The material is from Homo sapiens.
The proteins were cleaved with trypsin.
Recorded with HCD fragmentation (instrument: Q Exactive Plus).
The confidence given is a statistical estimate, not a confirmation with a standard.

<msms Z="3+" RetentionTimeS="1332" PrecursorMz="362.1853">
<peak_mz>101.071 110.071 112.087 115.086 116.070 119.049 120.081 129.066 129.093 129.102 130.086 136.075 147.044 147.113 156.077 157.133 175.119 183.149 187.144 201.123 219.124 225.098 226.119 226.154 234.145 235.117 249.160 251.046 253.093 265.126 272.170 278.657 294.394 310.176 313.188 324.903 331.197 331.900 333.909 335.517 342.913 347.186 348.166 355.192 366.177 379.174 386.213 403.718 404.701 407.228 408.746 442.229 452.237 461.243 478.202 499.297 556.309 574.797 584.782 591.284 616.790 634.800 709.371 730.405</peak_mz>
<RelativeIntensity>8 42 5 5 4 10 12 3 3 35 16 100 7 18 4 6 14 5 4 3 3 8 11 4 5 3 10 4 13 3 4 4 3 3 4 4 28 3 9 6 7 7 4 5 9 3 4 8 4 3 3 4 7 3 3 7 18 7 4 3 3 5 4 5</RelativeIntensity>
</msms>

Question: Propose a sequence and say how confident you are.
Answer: YLDHPQPSK
Chance of being right: 99%
Competing matches: none

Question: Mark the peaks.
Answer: 147.113 = y1 +K; 234.145 = y2 +S; 331.197 = y3 +P; 556.309 = y5 +PQ; 278.657 = y5^2+; 347.186 = y6^2+ +H; 404.701 = y7^2+ +D; 461.243 = y8^2+ +L; 265.126 = b4^2+; 129.102 = y1-H2O; 130.086 = y1-NH3; 313.188 = y3-H2O; 442.229 = y4-NH3; 452.237 = y8-H2O^2+; 249.160 = a2; 225.098 = int DH-CO; 226.119 = int PQ; 235.117 = int HP; 253.093 = int DH; 366.177 = int LDH; 478.202 = int DHPQ; 101.071 = immonium Q; 110.071 = immonium H; 136.075 = immonium Y

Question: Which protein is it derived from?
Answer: DNA polymerase lambda (POLL, Q9UGP5), residues 138 to 146.